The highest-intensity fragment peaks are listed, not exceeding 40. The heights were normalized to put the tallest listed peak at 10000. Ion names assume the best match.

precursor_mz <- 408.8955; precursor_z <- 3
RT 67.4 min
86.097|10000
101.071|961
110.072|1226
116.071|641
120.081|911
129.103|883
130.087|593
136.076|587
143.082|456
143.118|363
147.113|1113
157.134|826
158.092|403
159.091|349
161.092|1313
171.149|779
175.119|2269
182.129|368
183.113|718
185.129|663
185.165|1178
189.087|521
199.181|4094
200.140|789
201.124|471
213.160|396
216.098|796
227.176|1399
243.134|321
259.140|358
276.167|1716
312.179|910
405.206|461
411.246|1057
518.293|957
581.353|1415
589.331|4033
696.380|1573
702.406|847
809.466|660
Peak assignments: 86.097: L/I immonium, 101.071: Q immonium, 110.072: H immonium, 158.092: y1-NH3, 161.092: a2, 175.119: y1, 185.165: int(VI-CO), 189.087: b2, 213.160: int(VI), 216.098: int(SQ), 312.179: y2, 411.246: y3, 581.353: y5, 696.380: y6, 809.466: y7
Candidates:
1. TSQVIDGLVHR (confidence 99%)
Mods: none
Monoisotopic mass: 1223.6622 Da
Precursor error: +2.0 ppm
Explained intensity: 50%
Bond coverage: 7 of 10
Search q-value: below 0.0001
Source protein: Innexin-2 (inx-2, Q9U3K5)
Protein positions: 347-357
Species: Caenorhabditis elegans
Observed mass: 1223.665 Da
Order taken from the database: T1-S2, Q3-V4, G7-L8

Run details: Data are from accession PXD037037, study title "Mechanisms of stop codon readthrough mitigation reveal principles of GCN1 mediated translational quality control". The study covers Caenorhabditis elegans and Homo sapiens. The enzyme used for digestion was trypsin. Which instrument and fragmentation? Q Exactive HF and HCD.